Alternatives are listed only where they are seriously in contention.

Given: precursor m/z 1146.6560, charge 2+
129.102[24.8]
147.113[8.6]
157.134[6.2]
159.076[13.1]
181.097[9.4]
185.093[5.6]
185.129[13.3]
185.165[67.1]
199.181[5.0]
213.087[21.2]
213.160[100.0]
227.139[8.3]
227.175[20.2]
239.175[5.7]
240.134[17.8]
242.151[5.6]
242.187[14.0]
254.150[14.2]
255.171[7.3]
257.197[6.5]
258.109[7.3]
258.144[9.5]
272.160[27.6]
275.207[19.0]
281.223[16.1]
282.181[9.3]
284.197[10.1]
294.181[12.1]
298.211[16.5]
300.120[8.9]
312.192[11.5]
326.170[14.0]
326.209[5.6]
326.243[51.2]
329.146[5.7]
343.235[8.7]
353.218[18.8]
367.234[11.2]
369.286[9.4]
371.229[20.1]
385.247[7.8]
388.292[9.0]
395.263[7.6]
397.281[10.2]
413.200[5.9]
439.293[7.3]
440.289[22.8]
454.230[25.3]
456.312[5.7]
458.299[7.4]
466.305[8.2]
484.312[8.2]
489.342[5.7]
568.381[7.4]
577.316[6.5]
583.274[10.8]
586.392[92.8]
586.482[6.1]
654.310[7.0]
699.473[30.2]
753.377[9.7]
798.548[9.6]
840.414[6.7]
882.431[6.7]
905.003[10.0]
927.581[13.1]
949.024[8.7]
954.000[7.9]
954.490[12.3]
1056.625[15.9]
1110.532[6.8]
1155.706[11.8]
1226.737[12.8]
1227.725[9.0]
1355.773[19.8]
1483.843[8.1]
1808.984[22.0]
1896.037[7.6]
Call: VLLASPDLQEAVEEVLPTLKK
Probability: 0.99
PTMs: none
Theoretical neutral mass: 2291.2988 Da
Precursor mass error: -0.6 ppm
Backbone bonds with an ion: 17 of 20
Observed mass: 2291.297 Da
Order taken from the database: V1-L2, P6-L8
Matched peaks: {"y1": 147.11, "y2": 275.21, "y3": 388.29, "y4": 489.34, "y5": 586.39, "y6": 699.47, "y7": 798.55, "y8": 927.58, "y9": 1056.63, "y10": 1155.71, "y11": 1226.74, "y12": 1355.77, "y13": 1483.84, "y16": 1808.98, "y16 2+": 905.00, "y17": 1896.04, "b2": 213.16, "b3": 326.24, "b4": 397.28, "b5": 484.31, "y1-H2O": 129.10, "y2-H2O": 257.20, "y5-H2O": 568.38, "b5-H2O": 466.31, "a2": 185.17, "a4": 369.29, "internal LA-CO": 157.13, "internal AS": 159.08, "internal SP": 185.09, "internal LA": 185.13, "internal LL-CO": 199.18, "internal PD": 213.09, "internal LL": 227.18, "internal LQ": 242.15, "internal LK": 242.19, "internal LAS-H2O": 254.15, "internal QE": 258.11, "internal LAS": 272.16, "internal LPT-H2O": 294.18, "internal LLA": 298.21, "internal SPD": 300.12, "internal LPT": 312.19, "internal PDL": 326.17, "internal QEA": 329.15, "internal TLK": 343.24, "internal LLAS": 385.25, "internal SPDL": 413.20, "internal PTLK": 440.29, "internal PDLQ": 454.23, "internal PDLQE": 583.27, "internal PDLQEA": 654.31}

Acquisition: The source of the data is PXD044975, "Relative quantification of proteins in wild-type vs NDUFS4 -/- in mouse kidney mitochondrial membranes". The sample was obtained from Mus musculus. Digestion enzyme: trypsin. Tandem mass spectra were obtained on Q Exactive HF by means of HCD fragmentation.